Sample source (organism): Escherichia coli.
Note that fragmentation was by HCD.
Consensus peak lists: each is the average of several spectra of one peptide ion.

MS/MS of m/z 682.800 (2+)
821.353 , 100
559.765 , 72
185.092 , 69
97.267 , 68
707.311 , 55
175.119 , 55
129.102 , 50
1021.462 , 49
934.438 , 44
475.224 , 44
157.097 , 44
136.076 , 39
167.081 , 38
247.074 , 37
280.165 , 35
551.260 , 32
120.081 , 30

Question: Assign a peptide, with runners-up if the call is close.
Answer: MDPSLNTMANDR (0.99)

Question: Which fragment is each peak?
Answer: [(175.119, "y1"), (475.224, "y4"), (707.311, "y6"), (821.353, "y7"), (934.438, "y8"), (1021.462, "y9"), (559.765, "y10(2+)"), (247.074, "b2"), (157.097, "PS-28 internal"), (167.081, "PS-18 internal"), (185.092, "PS internal")]

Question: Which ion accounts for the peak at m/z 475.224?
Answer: m/z 475.224 is due to y4, that is, the last 4 residues (ANDR), charge 1+.